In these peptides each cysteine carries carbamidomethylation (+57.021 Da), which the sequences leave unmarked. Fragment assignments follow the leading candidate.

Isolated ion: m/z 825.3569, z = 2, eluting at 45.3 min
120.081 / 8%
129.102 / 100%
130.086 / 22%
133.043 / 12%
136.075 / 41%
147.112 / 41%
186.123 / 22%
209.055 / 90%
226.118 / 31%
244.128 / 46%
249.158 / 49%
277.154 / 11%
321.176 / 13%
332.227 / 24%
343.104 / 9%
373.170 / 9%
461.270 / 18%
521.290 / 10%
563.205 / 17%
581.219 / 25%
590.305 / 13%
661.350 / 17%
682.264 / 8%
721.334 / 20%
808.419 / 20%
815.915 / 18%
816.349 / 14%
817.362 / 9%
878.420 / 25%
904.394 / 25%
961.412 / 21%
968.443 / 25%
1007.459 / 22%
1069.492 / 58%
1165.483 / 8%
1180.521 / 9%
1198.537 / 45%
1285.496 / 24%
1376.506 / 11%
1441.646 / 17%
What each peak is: 120.08 -> imm F; 129.10 -> y1-H2O; 130.09 -> y1-NH3; 133.04 -> imm C(cam); 147.11 -> y1; 186.12 -> int(GK); 209.06 -> b2; 244.13 -> int(DK); 332.23 -> y3; 373.17 -> int(DKE); 461.27 -> y4; 563.21 -> b5-H2O; 581.22 -> b5; 590.31 -> y5; 661.35 -> y6; 682.26 -> b6; 721.33 -> y12++; 808.42 -> y7; 816.35 -> precursor-H2O++; 968.44 -> y8; 1069.49 -> y9; 1180.52 -> y10-H2O; 1198.54 -> y10; 1441.65 -> y12
Candidate peptides: {"ADDKETCFAEEGKK with a sodium ion in place of a proton (+21.982 Da) (unlocalised)": "90%"}
From protein: Albumin (ALB, P02768); Location: 585-598

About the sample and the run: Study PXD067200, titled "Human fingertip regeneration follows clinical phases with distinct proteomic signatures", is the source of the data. Biological source: Homo sapiens. Conditions of this sample: material: wound fluid; clinical group: fingertip amputation wound; treatment: silicone finger cap. Proteins were proteolysed with trypsin. Source instrument: Q Exactive HF.